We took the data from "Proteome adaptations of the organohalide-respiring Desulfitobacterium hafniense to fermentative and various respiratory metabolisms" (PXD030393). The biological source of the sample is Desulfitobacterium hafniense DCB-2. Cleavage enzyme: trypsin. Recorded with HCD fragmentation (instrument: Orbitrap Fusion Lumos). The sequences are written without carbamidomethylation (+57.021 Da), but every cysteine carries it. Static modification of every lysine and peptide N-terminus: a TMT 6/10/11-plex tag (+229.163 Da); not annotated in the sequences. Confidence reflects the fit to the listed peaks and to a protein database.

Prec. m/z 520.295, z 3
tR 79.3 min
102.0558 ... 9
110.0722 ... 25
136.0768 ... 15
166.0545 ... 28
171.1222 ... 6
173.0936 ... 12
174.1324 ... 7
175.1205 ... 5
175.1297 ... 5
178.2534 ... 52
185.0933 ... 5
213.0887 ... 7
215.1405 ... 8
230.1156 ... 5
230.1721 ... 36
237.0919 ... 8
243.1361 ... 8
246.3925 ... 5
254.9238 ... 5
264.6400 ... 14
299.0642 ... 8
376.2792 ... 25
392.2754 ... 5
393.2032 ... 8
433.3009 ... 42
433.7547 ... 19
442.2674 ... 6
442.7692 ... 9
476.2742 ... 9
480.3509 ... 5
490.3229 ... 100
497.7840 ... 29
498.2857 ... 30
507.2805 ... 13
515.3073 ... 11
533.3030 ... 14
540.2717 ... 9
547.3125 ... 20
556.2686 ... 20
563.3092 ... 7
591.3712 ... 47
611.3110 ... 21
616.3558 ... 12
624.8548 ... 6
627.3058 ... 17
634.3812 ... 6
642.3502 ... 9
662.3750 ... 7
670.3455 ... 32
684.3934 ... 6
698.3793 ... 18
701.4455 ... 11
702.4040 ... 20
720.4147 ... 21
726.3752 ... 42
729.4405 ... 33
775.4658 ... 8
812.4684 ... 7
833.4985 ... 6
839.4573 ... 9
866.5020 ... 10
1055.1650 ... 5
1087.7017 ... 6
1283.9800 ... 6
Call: M(+31.99)YAVIETGGK
Chance of being right: 90%
Mods: dioxidation on M1
Theoretical neutral mass: 1557.8478 Da
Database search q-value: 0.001
Species: Desulfitobacterium hafniense
Residues the ladder does not order: none
What each peak is: [(102.0558, "imm E"), (136.0768, "imm Y"), (230.1721, "whole tag"), (376.2792, "y1"), (393.2032, "b1"), (433.3009, "y2"), (490.3229, "y3"), (556.2686, "b2"), (591.3712, "y4"), (627.3058, "b3"), (698.3793, "a4"), (702.4040, "y5-H2O"), (720.4147, "y5"), (726.3752, "b4"), (833.4985, "y6"), (839.4573, "b5")]